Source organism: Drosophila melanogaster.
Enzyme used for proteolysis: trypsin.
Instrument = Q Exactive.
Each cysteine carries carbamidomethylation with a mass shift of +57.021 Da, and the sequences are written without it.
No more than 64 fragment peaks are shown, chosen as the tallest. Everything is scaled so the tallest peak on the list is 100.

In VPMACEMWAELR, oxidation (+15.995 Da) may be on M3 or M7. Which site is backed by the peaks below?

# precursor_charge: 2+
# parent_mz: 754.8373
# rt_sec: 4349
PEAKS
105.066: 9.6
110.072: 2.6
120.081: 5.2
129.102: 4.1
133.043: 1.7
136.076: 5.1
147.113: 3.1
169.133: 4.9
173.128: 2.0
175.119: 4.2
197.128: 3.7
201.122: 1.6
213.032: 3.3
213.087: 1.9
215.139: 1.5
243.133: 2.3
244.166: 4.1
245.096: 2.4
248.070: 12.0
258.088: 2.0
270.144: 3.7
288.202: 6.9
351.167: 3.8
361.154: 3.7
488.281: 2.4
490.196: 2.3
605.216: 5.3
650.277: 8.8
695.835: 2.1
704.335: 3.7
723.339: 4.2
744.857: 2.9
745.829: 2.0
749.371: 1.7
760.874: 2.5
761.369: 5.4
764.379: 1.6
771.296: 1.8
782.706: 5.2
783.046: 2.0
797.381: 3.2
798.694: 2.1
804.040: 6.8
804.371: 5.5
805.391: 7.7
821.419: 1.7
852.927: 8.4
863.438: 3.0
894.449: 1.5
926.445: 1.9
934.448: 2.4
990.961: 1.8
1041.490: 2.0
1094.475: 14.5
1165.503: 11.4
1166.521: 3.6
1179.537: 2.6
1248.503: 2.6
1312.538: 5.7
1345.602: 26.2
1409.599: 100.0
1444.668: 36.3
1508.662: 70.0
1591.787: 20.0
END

Evidence: y6 at 805.391, y8 at 1094.475 and y9 at 1165.503. Fits M3. Does not fit M7. VPM[Oxidation]ACEMWAELR, modified at M3.

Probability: 99%
Peak assignments: 1409.599 is y11; 1508.662 is p; 1345.602 is y11-CH4SO; 1094.475 is y8; 1165.503 is y9; 805.391 is y6; 288.202 is y2; 1312.538 is y10; 169.133 is a2; 175.119 is y1; 197.128 is b2; 934.448 is y7; 488.281 is y4; 745.829 is p-H2O^2+; 133.043 is imm. C(cam)